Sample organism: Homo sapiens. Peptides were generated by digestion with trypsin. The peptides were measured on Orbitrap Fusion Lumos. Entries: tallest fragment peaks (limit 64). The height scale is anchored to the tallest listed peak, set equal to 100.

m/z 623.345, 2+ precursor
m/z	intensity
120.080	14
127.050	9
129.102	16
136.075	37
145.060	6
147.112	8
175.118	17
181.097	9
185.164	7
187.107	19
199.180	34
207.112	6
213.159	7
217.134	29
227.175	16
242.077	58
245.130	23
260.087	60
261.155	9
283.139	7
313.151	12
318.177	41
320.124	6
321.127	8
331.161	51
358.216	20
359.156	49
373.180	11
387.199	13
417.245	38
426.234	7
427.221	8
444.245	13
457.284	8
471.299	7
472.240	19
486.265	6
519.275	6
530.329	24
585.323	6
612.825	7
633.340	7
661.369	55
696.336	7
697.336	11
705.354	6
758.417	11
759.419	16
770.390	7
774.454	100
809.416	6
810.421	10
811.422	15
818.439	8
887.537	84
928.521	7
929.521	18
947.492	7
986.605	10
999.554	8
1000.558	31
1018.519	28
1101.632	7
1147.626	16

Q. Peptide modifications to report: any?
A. No, none to report.

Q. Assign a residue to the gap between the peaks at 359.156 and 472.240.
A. For a gap of 113.084, the match is leucine or isoleucine (L/I), with residue mass 113.084.

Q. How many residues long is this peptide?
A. A total of 12 residues.

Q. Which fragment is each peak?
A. 127.050 b2-H2O+; 129.102 y1-H2O+; 145.060 b2+; 147.112 y1+; 185.164 internal VI-CO; 213.159 internal VI; 242.077 b3-H2O+; 245.130 internal IM; 260.087 b3+; 261.155 y2+; 318.177 y3+; 331.161 a4+; 358.216 internal IIM; 359.156 b4+; 417.245 y4+; 444.245 a5+; 457.284 internal VIIM; 471.299 internal IIML; 472.240 b5+; 530.329 y5+; 585.323 b6+; 661.369 y6+; 774.454 y7+; 887.537 y8+; 928.521 b9+; 986.605 y9+; 1101.632 y10+

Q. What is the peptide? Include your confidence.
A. GSDVIIMLVGNK [99%]
Probable second peptide in the scan: LIAELWDSGIK, charge 2, m/z 622.85; its peaks: 227.175 b2+; 519.275 y5+; 705.354 y6+; 818.439 y7+; 1018.519 y9+